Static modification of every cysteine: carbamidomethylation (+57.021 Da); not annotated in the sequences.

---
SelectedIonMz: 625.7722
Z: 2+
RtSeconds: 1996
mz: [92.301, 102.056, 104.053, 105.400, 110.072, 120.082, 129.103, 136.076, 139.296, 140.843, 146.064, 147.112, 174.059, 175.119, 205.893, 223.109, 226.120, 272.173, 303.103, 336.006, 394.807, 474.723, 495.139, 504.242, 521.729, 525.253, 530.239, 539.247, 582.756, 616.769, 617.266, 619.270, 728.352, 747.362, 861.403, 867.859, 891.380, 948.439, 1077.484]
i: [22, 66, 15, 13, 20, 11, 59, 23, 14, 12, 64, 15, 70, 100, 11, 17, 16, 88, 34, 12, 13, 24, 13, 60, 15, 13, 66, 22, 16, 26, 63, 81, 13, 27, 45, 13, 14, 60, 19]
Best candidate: [+42.0106]-MESNKDEAER (high)
Mods: acetylation on the N-terminus; Calculated mass: 1249.5245 Da; Mass error: +4.3 ppm; Matched intensity: 61%; Bond coverage: 7 of 9; Neutral mass: 1249.530 Da; Order not shown by the fragments: E7-E9
Assigned peaks:
ion	m/z
y1+	175.12
y4+	504.24
y5+	619.27
y6+	747.36
y7+	861.40
y8+	948.44
y8++	474.72
y9+	1077.48
y9++	539.25
b1+	174.06
b2+	303.10
y9-H2O++	530.24
a1+	146.06
precursor-H2O++	616.77
immonium E	102.06
immonium M	104.05

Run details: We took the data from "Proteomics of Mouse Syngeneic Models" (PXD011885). The sample was taken from Mus musculus. Conditions of this sample: strain: MC38; tumor type: colorectal cancer; extract: membrane-enriched fraction. Proteins were digested with trypsin. MS/MS on Q Exactive, fragmentation by HCD.